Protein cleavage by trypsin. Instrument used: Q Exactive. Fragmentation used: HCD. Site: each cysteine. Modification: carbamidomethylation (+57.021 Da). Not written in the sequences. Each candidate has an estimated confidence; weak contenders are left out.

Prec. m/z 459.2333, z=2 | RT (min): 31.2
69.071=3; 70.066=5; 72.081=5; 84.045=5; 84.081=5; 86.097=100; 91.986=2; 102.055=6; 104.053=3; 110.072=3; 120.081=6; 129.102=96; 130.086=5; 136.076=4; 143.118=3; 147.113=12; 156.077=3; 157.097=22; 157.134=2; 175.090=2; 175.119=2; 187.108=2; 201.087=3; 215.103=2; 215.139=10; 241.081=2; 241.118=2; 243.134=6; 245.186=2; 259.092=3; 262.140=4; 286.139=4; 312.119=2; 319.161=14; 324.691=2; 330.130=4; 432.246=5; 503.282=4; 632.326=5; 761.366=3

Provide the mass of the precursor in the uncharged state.
Mass (neutral) 916.452 Da, computed as (m/z − 1.00728) × 2.

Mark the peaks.
y1 +K	147.113
y2 +D	262.140
y3 +G	319.161
y4 +L	432.246
y5 +A	503.282
y6 +E	632.326
y7 +E	761.366
b1 +[+43.0058]-I	157.097
b2 +E	286.139
y1-NH3	130.086
a1	129.102
int(EA)	201.087
int(EE-H2O)	241.081
int(EE)	259.092
int(EEA-H2O)	312.119
int(EEA)	330.130
Imm-E-H2O	84.045
Imm-K-NH3	84.081
Imm-L/I	86.097
Imm-E	102.055

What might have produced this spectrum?
[+43.0058]-IEEALGDK [90%]